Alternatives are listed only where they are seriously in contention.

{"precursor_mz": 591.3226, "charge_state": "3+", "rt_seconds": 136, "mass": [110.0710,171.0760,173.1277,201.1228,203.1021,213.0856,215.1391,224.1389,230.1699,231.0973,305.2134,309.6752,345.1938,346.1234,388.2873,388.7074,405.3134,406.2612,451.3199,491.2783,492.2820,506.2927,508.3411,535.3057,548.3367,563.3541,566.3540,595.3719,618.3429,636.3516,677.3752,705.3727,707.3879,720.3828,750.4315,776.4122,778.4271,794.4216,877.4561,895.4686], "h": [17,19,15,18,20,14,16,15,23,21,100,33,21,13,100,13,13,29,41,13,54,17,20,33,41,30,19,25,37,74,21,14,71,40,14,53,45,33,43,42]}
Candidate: [+304.2071]-TETASTVTEN[-17.0265]K[+304.2071]
Estimated confidence: moderate, 75%
Not ruled out: another sequence or form - very weak, 25%
Precursor neutral mass: 1770.946 Da
Peak assignments:
internal-TV-CO	173.1277
internal-TV	201.1228
internal-ET-CO	203.1021
internal-ET-H2O	213.0856
internal-ET	231.0973
tag ion	305.2134
b1	406.2612
y1	451.3199
b2	535.3057
y2	548.3367
b3-H2O	618.3429
b3	636.3516
y3	677.3752
b4	707.3879
b5-H2O	776.4122
y4	778.4271
b5	794.4216
b6-H2O	877.4561
b6	895.4686

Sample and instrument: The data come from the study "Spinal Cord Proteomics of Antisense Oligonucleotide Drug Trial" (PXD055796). The sample material stems from Homo sapiens. Recorded for this sample: run type: fraction series; material: spinal cord tissue; extract: high-pH reversed-phase peptide fraction; fraction: 58. The protein sample was treated with trypsin for digestion. MS/MS on Orbitrap Astral, fragmentation by HCD.